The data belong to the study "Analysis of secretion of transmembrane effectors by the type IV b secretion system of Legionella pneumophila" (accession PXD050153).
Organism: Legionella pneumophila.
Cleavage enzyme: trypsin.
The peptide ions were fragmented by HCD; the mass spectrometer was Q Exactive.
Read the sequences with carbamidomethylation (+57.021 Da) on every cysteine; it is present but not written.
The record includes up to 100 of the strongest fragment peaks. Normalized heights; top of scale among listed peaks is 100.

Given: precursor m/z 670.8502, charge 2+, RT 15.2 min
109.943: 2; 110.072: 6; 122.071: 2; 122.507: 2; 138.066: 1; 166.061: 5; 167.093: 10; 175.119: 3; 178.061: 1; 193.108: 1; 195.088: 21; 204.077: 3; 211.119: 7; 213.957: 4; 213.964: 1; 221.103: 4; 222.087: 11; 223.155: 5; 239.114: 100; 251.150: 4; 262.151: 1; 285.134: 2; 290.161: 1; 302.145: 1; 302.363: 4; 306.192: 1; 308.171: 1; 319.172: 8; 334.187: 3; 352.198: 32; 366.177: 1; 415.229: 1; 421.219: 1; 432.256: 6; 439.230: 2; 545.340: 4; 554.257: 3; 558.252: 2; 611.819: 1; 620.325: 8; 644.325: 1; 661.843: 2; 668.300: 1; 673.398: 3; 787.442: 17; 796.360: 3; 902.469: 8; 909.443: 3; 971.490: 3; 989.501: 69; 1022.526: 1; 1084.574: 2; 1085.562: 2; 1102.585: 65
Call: THISDNQIIGSR (confident, 99%)
Modifications: none
Molecular formula: C55H93N19O20
Calculated mass: 1339.6844 Da
Share of listed intensity explained: 83%
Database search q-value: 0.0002
Cleavage: one end was not made by the enzyme
Order taken from the database: none
Fragment matches:
y1	175.119
y2	262.151
y3	319.172
y4	432.256
y5	545.340
y6	673.398
y7	787.442
y8	902.469
y9	989.501
y10	1102.585
y11^2	620.325
b2	239.114
b3	352.198
b4	439.230
b5	554.257
b6	668.300
b7	796.360
b8	909.443
b9	1022.526
y3-17	302.145
y4-17	415.229
y9-18	971.490
y10-18	1084.574
y10-17	1085.562
b2-18	221.103
b3-18	334.187
b4-18	421.219
a2	211.119
precursor-18^2	661.843
internal-HI-28	223.155
internal-HI	251.150
imm(H)	110.072